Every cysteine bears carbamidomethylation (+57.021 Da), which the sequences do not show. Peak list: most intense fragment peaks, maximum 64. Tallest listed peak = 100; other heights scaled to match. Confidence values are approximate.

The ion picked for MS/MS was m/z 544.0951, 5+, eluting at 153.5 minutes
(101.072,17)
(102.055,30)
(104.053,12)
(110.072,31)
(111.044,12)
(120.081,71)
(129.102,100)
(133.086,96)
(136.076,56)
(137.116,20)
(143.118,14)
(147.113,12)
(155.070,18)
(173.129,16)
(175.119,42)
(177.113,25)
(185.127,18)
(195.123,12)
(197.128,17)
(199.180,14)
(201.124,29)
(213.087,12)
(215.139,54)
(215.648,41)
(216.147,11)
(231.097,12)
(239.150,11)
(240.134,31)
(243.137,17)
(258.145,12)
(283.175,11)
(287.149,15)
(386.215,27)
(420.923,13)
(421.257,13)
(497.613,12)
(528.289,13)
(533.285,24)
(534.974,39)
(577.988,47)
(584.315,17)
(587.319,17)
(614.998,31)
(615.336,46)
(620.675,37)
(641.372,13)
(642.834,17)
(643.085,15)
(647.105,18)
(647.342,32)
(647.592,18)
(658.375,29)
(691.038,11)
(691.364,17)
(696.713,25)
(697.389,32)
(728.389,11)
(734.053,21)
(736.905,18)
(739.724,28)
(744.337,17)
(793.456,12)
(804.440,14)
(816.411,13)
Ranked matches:
1. LQ[Deamidated]EKEDLQELNDRLAVYIDRVR, probability 90%
Mods: deamidation on Q2; Formula: C117H194N34O40; Theoretical neutral mass: 2715.4192 Da; Error: +7.3 ppm; From protein: Prelamin-A/C (LMNA, P02545)
Fragment matches:
mz,ion
101.072,Q immonium
102.055,E immonium
136.076,Y immonium
175.119,y1
215.139,a2
215.648,y3^2+
243.137,b2
420.923,y10^3+
421.257,y10^3+ isotope
528.289,y4-17
534.974,y13^3+
577.988,y14^3+
620.675,y15^3+
641.372,y5-17
658.375,y16^3+
696.713,y17^3+
736.905,y12-17^2+
739.724,y18^3+
744.337,b6
804.440,y6-17

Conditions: Taxon: Homo sapiens. Conditions of this sample: material: breast tumour tissue (FFPE) spiked with super-SILAC mix. Protease for the digest: trypsin. Fragmented using HCD.